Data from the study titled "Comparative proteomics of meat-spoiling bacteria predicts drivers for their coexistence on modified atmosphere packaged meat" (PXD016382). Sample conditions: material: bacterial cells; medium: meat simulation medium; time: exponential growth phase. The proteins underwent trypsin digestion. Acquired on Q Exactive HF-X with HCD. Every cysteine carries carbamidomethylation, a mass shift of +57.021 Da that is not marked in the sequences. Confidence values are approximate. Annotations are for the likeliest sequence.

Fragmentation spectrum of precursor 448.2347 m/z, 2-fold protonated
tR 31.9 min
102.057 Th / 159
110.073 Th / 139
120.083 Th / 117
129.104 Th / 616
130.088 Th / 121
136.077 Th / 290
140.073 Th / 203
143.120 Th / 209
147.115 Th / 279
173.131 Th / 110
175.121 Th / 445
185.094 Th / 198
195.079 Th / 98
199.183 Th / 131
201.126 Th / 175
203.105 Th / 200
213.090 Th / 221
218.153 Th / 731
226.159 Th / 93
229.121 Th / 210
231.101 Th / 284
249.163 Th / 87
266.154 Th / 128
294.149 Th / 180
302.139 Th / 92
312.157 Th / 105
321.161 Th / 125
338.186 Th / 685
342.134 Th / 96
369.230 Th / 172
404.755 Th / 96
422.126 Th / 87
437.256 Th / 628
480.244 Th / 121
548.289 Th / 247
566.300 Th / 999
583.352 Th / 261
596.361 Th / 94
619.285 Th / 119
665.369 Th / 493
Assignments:
- 175.121: y1
- 338.186: y2
- 437.256: y3
- 566.300: y4
- 665.369: y5
- 231.101: b2
- 321.161: y2-NH3
- 548.289: y4-H2O
- 213.090: b2-H2O
- 312.157: b3-H2O
- 102.057: a1
- 203.105: a2
- 173.131: internal TV-CO
- 201.126: internal TV
- 229.121: internal VE
- 136.077: imm. Y
Peptide call: ETVEVYR
Match probability: 0.99
Competing matches: none
Mods: none | Theoretical neutral mass: 894.4447 Da | Precursor mass error: +11.3 ppm | Explained intensity: 55% | Backbone bonds with an ion: 5 of 6 | Measured neutral mass: 894.455 Da | Order not shown by the fragments: E1-T2